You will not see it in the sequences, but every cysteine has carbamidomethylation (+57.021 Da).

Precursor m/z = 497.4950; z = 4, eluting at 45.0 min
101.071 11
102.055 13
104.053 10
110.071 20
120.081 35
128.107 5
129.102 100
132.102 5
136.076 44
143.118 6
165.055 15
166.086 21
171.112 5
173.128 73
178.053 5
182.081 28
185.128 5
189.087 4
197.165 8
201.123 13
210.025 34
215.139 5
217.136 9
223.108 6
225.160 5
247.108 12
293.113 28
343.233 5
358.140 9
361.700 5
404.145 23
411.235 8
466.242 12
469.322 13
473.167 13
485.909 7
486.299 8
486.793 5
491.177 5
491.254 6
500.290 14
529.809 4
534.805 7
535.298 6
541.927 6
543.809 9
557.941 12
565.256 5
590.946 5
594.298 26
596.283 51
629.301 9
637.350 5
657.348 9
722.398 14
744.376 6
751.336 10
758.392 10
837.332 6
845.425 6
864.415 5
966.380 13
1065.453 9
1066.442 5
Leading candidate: TVDGRDTYEEVKQAGRY
Probability: 99%
Molecular formula: C84H131N25O31
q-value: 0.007
Protein match: Ethanolamine-phosphate cytidylyltransferase (PCYT2, Q99447)
Taxon: Homo sapiens
Measured neutral mass: 1985.951 Da
Residues whose order the peaks leave open: G4-E10, A14-R16
Matched peaks: 101.071 [immonium Q], 102.055 [immonium E], 136.076 [immonium Y], 173.128 [a2], 182.081 [y1], 201.123 [b2], 361.700 [y6^2+], 411.235 [y7^2+], 466.242 [y4], 557.941 [y14^3+], 594.298 [y5], 596.283 [y15^3+], 629.301 [y16^3+], 722.398 [y6]

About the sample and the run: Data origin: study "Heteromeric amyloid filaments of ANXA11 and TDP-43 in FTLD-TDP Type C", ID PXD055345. The material is from Homo sapiens. Sample details: material: prefrontal cortex, sarkosyl-insoluble filament extract; clinical group: FTLD-TDP type C; extract: sarkosyl-insoluble, chymotrypsin digest; fraction: 3. Peptides were produced with chymotrypsin as the protease. Mass spectrometer Q Exactive Plus, fragmentation HCD.